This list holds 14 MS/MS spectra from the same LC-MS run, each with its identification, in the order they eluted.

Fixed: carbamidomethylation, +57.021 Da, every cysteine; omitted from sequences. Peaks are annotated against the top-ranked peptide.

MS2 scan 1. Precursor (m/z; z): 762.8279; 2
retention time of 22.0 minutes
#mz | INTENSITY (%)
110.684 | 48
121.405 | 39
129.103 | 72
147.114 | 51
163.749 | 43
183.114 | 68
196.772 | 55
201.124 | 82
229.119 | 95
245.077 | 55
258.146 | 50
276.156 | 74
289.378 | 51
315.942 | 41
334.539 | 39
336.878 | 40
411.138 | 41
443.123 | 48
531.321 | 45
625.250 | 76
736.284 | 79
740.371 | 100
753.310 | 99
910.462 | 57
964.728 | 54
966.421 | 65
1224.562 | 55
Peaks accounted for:
129.103  y1-H2O
147.114  y1
201.124  a2
229.119  b2
245.077  int. DE
258.146  y2-H2O
276.156  y2
625.250  y5
736.284  y6-NH3
753.310  y6
966.421  y8
Matches:
- LDENSNVQM(ox)SDEK [99%]
Modifications: oxidation on M9
Precursor error: +0.2 ppm
Intensity explained: 49%
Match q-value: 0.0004
Protein match: Cytochrome P450 1A (cyp1a, A0A8C4I822)
Protein positions: 299-311
Organism: Dicentrarchus labrax

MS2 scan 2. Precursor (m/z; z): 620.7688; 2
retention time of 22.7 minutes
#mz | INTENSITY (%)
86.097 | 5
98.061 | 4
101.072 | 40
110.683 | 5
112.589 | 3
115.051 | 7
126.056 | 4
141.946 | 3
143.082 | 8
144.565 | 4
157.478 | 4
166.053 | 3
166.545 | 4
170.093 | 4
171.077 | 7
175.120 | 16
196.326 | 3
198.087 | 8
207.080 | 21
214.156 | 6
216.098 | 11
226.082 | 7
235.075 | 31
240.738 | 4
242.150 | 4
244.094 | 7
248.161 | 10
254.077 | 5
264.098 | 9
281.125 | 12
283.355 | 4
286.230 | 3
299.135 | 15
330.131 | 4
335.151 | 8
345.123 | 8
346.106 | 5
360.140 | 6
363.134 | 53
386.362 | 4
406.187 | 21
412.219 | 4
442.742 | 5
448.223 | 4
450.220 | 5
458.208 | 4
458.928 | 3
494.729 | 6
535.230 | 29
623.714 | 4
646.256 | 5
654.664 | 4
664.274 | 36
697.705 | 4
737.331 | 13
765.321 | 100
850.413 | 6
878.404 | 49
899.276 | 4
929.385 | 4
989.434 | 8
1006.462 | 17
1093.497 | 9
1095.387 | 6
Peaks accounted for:
86.097  Imm-L/I
101.072  Imm-Q
171.077  b2-CH4SO
175.120  y1
198.087  int. SQ-H2O
207.080  a2
214.156  int. QI-CO
216.098  int. SQ
235.075  b2
242.150  int. QI
299.135  b3-CH4SO
330.131  int. EEA
335.151  y2
345.123  b3-H2O
346.106  b3-NH3
360.140  int. TEE
363.134  b3
406.187  y3
412.219  b4-CH4SO
458.208  b4-H2O
494.729  y8-H2O++
535.230  y4
664.274  y5
765.321  y6
878.404  y7
989.434  y8-NH3
1006.462  y8
1093.497  y9
Matches:
- M(ox)SQITEEACR [99%]
Modifications: oxidation on M1
Precursor error: +0.5 ppm
Intensity explained: 74%
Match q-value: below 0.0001
Protein match: Zgc:162297 (zgc:162297, A0A8P4G5M6)
Protein positions: 33-42
Organism: Dicentrarchus labrax

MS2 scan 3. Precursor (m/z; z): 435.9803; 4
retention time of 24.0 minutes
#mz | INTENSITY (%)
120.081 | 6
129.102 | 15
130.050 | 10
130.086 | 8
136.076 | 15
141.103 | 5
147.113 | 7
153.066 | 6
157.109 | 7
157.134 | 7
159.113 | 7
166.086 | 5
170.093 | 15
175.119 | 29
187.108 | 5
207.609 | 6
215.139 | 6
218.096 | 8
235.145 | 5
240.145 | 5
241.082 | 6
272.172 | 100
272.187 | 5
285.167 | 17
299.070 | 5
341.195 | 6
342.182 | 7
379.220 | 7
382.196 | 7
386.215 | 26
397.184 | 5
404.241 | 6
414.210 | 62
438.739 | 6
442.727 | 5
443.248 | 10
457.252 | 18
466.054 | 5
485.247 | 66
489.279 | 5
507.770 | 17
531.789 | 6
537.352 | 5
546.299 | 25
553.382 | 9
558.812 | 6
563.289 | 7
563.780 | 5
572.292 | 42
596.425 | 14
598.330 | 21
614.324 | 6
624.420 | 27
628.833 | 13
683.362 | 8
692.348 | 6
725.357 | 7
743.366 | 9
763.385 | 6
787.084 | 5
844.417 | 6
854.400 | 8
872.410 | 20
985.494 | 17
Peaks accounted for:
157.109  y1-H2O
175.119  y1
207.609  b3++
272.172  y2
285.167  b2
379.220  y6++
386.215  a3
397.184  b3-NH3
414.210  b3
443.248  y7++
457.252  a4
485.247  b4
507.770  y8++
563.289  y9-H2O++
563.780  y9-NH3++
572.292  y9++
598.330  b5
628.833  y10++
Matches:
- RQEALEEQSRLEPR [99%]
Modifications: none
Precursor error: +0.4 ppm
Intensity explained: 54%
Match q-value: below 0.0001
Protein match: CDK5 regulatory subunit associated protein 3 (cdk5rap3, A0A8C4IG65)
Protein positions: 455-468
Organism: Dicentrarchus labrax
Looks chimeric with: RVLIAAHGNSLR (3+), giving y4 489.279, y5 546.299, b5 553.382, b6 624.420, y6 683.362

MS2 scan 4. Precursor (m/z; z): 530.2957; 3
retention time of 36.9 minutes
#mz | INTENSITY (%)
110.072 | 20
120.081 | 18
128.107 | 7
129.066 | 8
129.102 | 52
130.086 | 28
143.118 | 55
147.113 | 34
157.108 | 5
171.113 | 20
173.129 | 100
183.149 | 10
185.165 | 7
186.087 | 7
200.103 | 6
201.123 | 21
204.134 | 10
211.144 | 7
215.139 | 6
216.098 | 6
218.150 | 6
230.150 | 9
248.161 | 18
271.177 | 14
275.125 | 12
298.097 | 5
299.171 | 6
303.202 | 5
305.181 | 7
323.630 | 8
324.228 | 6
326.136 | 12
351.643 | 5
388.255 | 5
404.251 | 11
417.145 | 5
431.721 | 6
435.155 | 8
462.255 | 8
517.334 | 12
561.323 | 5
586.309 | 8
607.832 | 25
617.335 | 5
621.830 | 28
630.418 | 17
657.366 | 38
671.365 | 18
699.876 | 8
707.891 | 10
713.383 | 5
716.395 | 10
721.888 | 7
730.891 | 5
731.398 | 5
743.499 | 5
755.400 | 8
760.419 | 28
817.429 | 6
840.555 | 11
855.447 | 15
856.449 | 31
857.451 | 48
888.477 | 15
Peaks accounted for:
120.081  Imm-F
129.102  y1-H2O
130.086  y1-NH3
147.113  y1
201.123  y4-NH3++
230.150  y2-H2O
248.161  y2
586.309  b10++
621.830  b11++
671.365  b12++
707.891  y13-H2O++
721.888  b13++
Matches:
- RGQCVRPLFGAVTK [90%]
Modifications: only the fixed ones
Precursor error: -0.9 ppm
Intensity explained: 26%
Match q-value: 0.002
Protein match: Fibrillin-1 (fbn1, A0A8P4KN02)
Protein positions: 705-718
Organism: Dicentrarchus labrax

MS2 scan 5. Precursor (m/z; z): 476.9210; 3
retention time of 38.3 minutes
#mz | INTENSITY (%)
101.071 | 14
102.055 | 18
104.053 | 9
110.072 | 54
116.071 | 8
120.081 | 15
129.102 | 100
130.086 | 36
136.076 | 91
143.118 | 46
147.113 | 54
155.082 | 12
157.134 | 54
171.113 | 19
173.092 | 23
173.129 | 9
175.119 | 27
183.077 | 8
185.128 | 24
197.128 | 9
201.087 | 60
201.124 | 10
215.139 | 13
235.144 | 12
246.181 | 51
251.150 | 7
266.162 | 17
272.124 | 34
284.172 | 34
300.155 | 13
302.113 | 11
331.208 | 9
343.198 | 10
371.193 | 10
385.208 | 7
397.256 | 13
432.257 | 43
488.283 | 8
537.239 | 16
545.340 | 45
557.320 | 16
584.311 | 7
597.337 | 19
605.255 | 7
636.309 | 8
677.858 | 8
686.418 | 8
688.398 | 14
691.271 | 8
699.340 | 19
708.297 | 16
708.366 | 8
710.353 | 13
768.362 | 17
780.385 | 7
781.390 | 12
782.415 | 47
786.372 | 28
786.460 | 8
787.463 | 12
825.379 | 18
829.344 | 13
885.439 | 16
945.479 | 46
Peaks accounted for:
101.071  Imm-Q
102.055  Imm-E
110.072  Imm-H
129.102  y1-H2O
130.086  y1-NH3
136.076  Imm-Y
147.113  y1
157.134  a2
185.128  b2
266.162  y2-H2O
272.124  int. AEA
284.172  y2
300.155  int. EAV
371.193  int. AEAV
385.208  b4
397.256  y3
597.337  y5
708.366  y6-NH3
782.415  y7
885.439  b9-H2O
945.479  y8
Matches:
- LAEAVYGQAEIHK [99%]
Modifications: none
Precursor error: +0.2 ppm
Intensity explained: 50%
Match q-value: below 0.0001
Protein match: G3BP stress granule assembly factor 2a (g3bp2a, A0A8C4F6K2)
Protein positions: 74-86
Organism: Dicentrarchus labrax
Looks chimeric with: IRQDADSVITVGR (3+), giving y1 175.119, y3 331.208, y4 432.257, y5 545.340, b5 584.311, b6 699.340, b7 786.372

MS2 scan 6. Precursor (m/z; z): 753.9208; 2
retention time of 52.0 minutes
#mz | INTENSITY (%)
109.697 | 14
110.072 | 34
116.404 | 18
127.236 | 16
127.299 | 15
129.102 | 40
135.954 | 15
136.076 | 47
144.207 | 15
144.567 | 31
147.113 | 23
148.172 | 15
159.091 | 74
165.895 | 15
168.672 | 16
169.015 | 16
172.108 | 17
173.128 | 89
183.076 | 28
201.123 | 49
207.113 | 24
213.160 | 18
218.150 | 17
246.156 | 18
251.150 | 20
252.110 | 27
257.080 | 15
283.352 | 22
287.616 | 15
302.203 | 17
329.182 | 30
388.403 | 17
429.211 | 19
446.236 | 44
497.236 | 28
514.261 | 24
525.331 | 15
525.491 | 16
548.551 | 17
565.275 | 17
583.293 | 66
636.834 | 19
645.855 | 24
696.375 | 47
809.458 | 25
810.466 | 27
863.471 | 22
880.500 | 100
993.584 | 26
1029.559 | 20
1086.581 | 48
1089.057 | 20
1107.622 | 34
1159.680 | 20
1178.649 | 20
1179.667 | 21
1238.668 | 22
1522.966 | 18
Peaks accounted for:
110.072  Imm-H
129.102  y1-H2O
147.113  y1
173.128  a2
201.123  b2
218.150  y2
251.150  int. IH
252.110  int. HN
329.182  b3
429.211  y4-NH3
446.236  y4
497.236  b5-NH3
514.261  b5
583.293  y5
636.834  b12-NH3++
696.375  y6
809.458  y7
863.471  y8-NH3
880.500  y8
993.584  y9
1107.622  y10
Matches:
- SLQANIALIHNNAK [99%]
Modifications: none
Precursor error: -2.9 ppm
Intensity explained: 49%
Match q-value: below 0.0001

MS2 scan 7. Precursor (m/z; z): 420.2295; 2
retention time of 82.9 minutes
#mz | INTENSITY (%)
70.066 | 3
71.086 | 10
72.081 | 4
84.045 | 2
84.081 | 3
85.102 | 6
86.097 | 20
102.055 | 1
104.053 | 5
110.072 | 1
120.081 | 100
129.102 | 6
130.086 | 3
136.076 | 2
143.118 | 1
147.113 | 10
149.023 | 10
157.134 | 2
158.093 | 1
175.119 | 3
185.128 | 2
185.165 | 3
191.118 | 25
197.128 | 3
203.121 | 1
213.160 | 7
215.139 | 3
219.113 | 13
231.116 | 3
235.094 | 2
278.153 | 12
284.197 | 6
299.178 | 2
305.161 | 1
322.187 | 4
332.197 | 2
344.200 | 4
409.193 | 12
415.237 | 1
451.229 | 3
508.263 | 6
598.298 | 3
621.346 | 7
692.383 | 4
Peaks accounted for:
72.081  Imm-V
84.081  Imm-K-NH3
86.097  Imm-L/I
104.053  Imm-M
120.081  Imm-F
129.102  y1-H2O
130.086  y1-NH3
147.113  y1
157.134  int. AL-CO
185.128  int. AL
185.165  int. LV-CO
191.118  a2
203.121  int. VM-CO
213.160  int. LV
219.113  b2
231.116  int. VM
278.153  y2
284.197  int. ALV
332.197  b3
344.200  int. LVM
409.193  y3
415.237  int. ALVM
508.263  y4
621.346  y5
692.383  y6
Matches:
- FALVMMK [99%]
Modifications: none
Precursor error: -0.1 ppm
Intensity explained: 81%
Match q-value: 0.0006

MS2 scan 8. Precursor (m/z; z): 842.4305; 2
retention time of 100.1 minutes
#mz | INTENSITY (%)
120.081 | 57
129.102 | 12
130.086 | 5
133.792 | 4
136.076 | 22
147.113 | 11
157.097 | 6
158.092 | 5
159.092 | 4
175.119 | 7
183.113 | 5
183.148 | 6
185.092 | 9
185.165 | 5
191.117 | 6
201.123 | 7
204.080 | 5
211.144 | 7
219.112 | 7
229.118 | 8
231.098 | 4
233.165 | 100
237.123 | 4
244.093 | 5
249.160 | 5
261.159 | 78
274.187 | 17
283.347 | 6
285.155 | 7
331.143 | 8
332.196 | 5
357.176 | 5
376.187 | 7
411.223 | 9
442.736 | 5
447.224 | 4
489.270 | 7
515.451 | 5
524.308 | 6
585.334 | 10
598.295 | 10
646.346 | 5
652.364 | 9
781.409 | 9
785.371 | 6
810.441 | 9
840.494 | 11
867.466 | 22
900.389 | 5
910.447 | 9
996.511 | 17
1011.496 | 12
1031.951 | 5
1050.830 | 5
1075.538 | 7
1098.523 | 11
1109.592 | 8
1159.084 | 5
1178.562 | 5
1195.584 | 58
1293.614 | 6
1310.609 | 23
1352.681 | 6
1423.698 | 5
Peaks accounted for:
120.081  Imm-F
129.102  y1-H2O
130.086  y1-NH3
136.076  Imm-Y
147.113  y1
157.097  int. PS-CO
185.092  int. PS
201.123  int. ID-CO
229.118  int. ID
231.098  int. TE
233.165  a2
261.159  b2
376.187  int. FID
411.223  y3
489.270  b4
524.308  y4
598.295  y10++
652.364  y5
781.409  y6
910.447  y7
1011.496  y8
1098.523  y9
1178.562  y10-NH3
1195.584  y10
1310.609  y11
1423.698  y12
Matches:
- LFIDPSTEEQLTYK [99%]
Modifications: none
Precursor error: +3.6 ppm
Intensity explained: 65%
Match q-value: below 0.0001

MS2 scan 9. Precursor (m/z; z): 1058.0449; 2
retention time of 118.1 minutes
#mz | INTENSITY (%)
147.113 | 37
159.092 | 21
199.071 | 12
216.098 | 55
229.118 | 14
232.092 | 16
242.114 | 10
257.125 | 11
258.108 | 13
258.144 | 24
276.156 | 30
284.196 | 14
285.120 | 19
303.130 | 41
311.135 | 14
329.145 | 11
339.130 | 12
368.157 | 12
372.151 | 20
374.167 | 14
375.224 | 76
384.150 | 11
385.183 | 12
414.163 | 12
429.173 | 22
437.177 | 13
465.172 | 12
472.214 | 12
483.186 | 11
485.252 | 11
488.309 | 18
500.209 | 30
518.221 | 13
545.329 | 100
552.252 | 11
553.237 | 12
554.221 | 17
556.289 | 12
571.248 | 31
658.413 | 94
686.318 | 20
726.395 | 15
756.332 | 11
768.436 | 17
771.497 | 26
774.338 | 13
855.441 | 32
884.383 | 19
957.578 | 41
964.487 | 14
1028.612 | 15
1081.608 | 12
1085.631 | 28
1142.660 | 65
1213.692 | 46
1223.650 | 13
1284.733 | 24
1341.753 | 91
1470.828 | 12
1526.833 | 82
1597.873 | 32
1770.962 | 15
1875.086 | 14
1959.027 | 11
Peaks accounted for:
147.113  y1
159.092  Imm-W
199.071  b2-NH3
216.098  b2
229.118  int. VE
232.092  int. SSG
257.125  int. AGQ
258.144  y2-H2O
276.156  y2
284.196  int. IIG
285.120  b3-H2O
303.130  b3
372.151  b4-H2O
375.224  y3
429.173  b5-H2O
488.309  y4
500.209  b6-H2O
518.221  b6
545.329  y5
571.248  b7-H2O
658.413  y6
756.332  b9-H2O
771.497  y7
774.338  b9
884.383  b11-H2O
957.578  y8
1028.612  y9
1085.631  y10
1142.660  y11
1213.692  y12
1284.733  y13
1341.753  y14
1526.833  y16
1597.873  y17
Matches:
- SQSSGAAGQGAAGGAWIIGIVEK [99%]
Modifications: none
Precursor error: -0.2 ppm
Intensity explained: 75%
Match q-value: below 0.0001
Protein match: selenide, water dikinase (A0A8C4E5E9)
Protein positions: 359-381
Organism: Dicentrarchus labrax

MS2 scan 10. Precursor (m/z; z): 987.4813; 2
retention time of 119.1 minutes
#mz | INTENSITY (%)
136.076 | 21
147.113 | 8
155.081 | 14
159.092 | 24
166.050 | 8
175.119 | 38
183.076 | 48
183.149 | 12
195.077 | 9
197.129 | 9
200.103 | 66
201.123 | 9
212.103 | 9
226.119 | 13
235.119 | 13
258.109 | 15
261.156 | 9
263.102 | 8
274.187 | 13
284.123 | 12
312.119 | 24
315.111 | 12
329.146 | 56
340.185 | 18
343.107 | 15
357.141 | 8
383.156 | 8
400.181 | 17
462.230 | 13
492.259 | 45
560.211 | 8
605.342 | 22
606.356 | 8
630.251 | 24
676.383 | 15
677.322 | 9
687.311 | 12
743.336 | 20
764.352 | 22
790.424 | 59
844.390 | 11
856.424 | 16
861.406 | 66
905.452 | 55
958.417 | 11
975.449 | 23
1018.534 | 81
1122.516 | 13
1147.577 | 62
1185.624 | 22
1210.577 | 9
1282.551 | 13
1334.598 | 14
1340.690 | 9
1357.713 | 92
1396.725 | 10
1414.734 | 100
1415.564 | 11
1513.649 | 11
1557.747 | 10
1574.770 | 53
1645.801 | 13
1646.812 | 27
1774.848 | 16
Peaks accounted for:
155.081  int. GP
175.119  y1
183.076  b2-NH3
200.103  b2
201.123  int. LS
258.109  int. QE
274.187  y2
312.119  b3-NH3
315.111  int. CGP
329.146  b3
340.185  int. PLE
383.156  b4-NH3
400.181  b4
492.259  y4
560.211  b5
605.342  y5
676.383  y6
790.424  y7
905.452  y8
1018.534  y9
1147.577  y10
1340.690  y12-NH3
1357.713  y12
1396.725  y13-H2O
1414.734  y13
1557.747  y14-NH3
1574.770  y14
1645.801  y15
1774.848  y16
Matches:
- AQEACGPLEIDNALSMVR [90%]
Modifications: only the fixed ones
Precursor error: +6.8 ppm
Intensity explained: 65%
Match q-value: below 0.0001

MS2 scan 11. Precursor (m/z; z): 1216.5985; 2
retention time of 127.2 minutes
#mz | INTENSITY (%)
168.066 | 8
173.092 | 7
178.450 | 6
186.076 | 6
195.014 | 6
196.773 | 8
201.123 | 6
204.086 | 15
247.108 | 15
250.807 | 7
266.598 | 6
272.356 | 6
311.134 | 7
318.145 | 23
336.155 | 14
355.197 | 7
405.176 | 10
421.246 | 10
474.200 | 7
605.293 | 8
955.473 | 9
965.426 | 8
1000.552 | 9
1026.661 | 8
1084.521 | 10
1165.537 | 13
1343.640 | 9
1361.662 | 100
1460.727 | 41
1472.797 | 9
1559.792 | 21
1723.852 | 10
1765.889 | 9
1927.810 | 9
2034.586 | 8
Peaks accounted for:
173.092  int. TA
201.123  int. LS
247.108  b2-H2O
318.145  b3-H2O
336.155  b3
605.293  b6-H2O
965.426  y8
1165.537  y10
1343.640  y12-H2O
1361.662  y12
1460.727  y13
1559.792  y14
Matches:
- YTALSSSYVVPVSIQEATEEMK [90%]
Modifications: none
Precursor error: -0.2 ppm
Intensity explained: 58%
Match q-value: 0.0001
Protein match: Bifunctional glutamate/proline--tRNA ligase (eprs1, A0A8C4NRT5)
Protein positions: 512-533
Organism: Dicentrarchus labrax

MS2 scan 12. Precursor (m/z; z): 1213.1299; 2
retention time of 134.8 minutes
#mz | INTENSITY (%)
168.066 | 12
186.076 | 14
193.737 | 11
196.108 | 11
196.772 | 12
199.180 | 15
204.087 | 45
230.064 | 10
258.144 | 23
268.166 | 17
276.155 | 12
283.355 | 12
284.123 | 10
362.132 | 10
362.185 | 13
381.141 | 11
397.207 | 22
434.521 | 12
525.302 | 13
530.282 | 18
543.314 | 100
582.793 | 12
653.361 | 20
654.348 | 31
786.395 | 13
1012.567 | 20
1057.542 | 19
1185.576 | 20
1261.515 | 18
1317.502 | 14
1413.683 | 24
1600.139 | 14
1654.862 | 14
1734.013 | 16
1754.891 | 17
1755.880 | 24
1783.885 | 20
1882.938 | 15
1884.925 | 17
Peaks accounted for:
199.180  a2
258.144  y2-H2O
268.166  int. PGL
276.155  y2
397.207  int. PGLE
525.302  y5-H2O
530.282  b5
543.314  y5
653.361  y6-H2O
654.348  y6-NH3
786.395  y7
1012.567  y9
1185.576  b10
1413.683  b12
1754.891  b15
1755.880  b15 13C
1882.938  b16
Matches:
- LLDTSIEFHELDLLDQPGLEK [90%]
Modifications: none
Precursor error: +1.2 ppm
Intensity explained: 55%
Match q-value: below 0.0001
Protein match: UDP-glucose 4-epimerase (zbtb8a, A0A8C4DCH4)
Protein positions: 63-83
Organism: Dicentrarchus labrax

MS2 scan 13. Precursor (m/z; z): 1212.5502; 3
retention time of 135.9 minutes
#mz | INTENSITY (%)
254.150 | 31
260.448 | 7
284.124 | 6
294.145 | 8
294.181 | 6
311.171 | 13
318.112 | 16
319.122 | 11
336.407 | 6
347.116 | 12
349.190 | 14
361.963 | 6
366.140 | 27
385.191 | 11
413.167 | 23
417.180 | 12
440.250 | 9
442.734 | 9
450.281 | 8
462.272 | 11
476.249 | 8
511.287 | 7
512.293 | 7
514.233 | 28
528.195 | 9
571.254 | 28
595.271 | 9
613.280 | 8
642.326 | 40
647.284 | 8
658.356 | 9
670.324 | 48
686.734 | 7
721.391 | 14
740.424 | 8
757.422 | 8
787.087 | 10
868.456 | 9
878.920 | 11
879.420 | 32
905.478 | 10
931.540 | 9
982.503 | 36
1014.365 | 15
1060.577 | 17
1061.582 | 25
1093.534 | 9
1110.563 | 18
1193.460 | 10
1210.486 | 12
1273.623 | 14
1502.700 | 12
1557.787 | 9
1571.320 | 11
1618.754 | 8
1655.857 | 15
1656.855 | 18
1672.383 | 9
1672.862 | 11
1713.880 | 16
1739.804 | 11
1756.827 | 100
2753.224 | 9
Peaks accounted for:
254.150  int. VPG
294.181  int. PVP
311.171  int. NPV
318.112  int. MEG
319.122  a2
347.116  b2
349.190  y3
385.191  int. PGVM
417.180  int. GVME
462.272  y4
514.233  int. PGVME
571.254  int. PGVMEG
721.391  y7
868.456  y8
878.920  y17++
982.503  y10
1014.365  b8
1093.534  y11-NH3
1110.563  y11
1193.460  b10-NH3
1210.486  b10
1273.623  y12
1739.804  y17-NH3
1756.827  y17
Matches:
- CWSSDTYNPVPGVMEGVPSANNYQGGFGTTLMAK [90%]
Modifications: only the fixed ones
Precursor error: +3.3 ppm
Intensity explained: 47%
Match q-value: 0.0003
Protein match: 3-hydroxyisobutyrate dehydrogenase (hibadha, A0A8C4HMD2)
Protein positions: 248-281
Organism: Dicentrarchus labrax

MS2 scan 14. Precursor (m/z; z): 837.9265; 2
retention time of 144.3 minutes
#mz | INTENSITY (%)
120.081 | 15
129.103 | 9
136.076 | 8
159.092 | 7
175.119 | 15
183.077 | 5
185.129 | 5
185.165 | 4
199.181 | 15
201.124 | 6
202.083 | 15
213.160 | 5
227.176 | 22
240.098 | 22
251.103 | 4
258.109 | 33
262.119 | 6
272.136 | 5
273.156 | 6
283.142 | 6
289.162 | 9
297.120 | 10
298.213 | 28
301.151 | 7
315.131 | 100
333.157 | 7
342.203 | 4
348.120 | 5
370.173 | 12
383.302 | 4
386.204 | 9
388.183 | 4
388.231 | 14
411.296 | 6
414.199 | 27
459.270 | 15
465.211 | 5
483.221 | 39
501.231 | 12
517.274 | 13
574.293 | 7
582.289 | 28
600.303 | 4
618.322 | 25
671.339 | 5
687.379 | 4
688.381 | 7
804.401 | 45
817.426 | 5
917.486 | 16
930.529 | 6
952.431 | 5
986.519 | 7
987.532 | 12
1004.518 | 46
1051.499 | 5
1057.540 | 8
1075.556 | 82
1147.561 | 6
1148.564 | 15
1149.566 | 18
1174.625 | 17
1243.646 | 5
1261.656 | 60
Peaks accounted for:
159.092  Imm-W
175.119  y1
183.077  b2-H2O
201.124  int. SL
202.083  int. SGG
240.098  b3-H2O
258.109  b3
272.136  y2-NH3
289.162  y2
297.120  b4-H2O
301.151  int. SGGV
315.131  b4
386.204  a5
388.231  y3
414.199  b5
483.221  b6-H2O
501.231  b6
517.274  y4
582.289  b7-H2O
600.303  b7
618.322  y5
671.339  b8
804.401  y6
917.486  y7
1004.518  y8
1057.540  b11
1075.556  y9
1174.625  y10
1243.646  y11-H2O
1261.656  y11
Matches:
- (ac)-ASGGVSVASLWTEVNR [99%]
Modifications: acetylation on the N-terminus
Precursor error: +0.7 ppm
Intensity explained: 70%
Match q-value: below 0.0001
Protein match: Signal recognition particle subunit SRP72 (srp72, A0A8C4EPP8)
Protein positions: 7-22
Organism: Dicentrarchus labrax

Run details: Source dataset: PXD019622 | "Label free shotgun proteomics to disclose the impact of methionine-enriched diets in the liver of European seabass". In terms of species, the sample is from Dicentrarchus labrax. Conditions of this sample: material: liver; time: 85 days of feeding. Proteolytic enzyme: trypsin. Instrument: Q Exactive.